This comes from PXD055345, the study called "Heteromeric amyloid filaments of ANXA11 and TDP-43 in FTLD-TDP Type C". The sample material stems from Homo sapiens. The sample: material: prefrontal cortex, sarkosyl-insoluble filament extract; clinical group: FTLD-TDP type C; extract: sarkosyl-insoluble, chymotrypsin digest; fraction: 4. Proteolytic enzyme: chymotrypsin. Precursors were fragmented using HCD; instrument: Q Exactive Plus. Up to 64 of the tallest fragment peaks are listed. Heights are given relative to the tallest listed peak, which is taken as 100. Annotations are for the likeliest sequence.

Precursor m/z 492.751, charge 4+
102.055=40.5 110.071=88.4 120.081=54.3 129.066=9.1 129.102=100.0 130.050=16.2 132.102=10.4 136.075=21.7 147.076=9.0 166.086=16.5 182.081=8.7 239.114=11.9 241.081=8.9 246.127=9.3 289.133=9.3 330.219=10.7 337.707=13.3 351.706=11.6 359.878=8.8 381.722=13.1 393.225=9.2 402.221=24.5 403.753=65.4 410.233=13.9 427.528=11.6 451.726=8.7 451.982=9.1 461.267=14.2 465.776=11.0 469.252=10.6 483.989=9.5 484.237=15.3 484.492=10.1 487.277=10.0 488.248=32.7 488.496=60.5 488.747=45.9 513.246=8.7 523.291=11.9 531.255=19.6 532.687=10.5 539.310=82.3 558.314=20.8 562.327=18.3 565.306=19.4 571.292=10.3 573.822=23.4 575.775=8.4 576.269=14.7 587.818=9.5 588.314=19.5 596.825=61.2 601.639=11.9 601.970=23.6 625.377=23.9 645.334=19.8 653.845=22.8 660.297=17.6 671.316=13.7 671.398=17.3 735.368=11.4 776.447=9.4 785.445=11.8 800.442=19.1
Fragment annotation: 166.086 [y1 +F] | 558.314 [y4 +VRH] | 671.398 [y5 +L] | 800.442 [y6 +E] | 469.252 [y7^2+ +H] | 671.316 [y11^2+] | 735.368 [y12^2+ +K] | 571.292 [y14^3+ +NK] | 601.639 [b15^3+] | 239.114 [b2-18] | 575.775 [b10-18^2+] | 576.269 [b10-17^2+] | 488.248 [precursor-18^4+] | 488.496 [precursor-17^4+] | 102.055 [immonium E] | 110.071 [immonium H] | 120.081 [immonium F] | 488.747 [precursor-17^4+ isotope] | 601.970 [b15^3+ isotope]
Suggested sequence: QQNKKGDMTHELVRHF
Certainty: almost certain, 99%
Elemental formula: C84H134N28O25S
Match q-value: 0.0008
Source protein: Tensin-1 (TNS1, Q9HBL0)
Cleavage: one end was not made by the enzyme
Order not fixed by the main ion series: N3-K4, G6-T9, V13-H15